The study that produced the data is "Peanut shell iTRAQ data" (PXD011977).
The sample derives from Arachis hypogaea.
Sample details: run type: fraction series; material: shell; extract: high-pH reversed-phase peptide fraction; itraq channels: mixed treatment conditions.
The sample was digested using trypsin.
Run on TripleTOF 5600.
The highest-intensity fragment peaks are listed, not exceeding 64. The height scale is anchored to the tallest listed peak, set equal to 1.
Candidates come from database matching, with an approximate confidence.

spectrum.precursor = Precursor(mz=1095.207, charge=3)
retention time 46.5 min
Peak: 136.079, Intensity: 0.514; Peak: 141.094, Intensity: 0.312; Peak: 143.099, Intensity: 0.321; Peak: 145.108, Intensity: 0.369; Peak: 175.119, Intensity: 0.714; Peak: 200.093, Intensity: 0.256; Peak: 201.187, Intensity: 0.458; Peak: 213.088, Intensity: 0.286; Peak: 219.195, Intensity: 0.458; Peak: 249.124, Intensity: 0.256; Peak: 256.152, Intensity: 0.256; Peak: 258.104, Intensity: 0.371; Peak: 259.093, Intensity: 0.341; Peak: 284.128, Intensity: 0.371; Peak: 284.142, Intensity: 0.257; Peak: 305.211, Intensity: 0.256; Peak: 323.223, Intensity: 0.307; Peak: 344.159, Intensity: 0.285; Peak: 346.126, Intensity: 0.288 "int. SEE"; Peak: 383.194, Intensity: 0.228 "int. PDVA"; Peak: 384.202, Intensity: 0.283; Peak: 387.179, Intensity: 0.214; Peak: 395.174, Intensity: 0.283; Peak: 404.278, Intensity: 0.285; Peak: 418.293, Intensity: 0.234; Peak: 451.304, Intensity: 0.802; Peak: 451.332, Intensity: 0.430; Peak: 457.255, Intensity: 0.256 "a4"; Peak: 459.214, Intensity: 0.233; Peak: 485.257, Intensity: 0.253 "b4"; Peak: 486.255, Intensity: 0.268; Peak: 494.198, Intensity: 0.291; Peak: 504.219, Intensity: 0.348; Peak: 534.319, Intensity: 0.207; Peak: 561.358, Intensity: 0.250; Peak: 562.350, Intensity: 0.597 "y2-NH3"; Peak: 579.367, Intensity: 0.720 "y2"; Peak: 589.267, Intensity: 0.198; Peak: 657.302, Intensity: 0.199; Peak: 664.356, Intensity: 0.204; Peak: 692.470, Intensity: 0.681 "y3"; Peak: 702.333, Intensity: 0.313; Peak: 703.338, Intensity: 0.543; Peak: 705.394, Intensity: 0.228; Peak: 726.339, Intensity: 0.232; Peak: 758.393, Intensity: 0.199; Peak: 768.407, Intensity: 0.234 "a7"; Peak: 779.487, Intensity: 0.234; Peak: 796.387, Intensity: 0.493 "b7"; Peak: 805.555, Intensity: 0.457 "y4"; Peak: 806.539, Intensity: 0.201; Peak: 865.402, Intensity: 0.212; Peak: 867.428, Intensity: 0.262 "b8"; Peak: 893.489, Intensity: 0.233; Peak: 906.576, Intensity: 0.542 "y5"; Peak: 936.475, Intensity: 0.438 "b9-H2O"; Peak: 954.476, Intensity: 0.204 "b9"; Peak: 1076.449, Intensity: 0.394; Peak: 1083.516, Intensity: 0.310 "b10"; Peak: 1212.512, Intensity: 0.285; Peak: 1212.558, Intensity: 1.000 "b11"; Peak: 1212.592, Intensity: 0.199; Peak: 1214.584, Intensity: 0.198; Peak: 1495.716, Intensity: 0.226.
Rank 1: IFSHPDVASEEPWYGIEQEYTLLQK[iTRAQ8plex]
Probability correct: 90%
PTMs: an iTRAQ 8-plex tag on K25; Elemental formula: C145[13C]7H223N34[15N]O46; Cleavages seen: 10 of 24; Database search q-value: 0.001; Order not shown by the fragments: I1-H4, P5-V7, P12-Y20, Q24-K25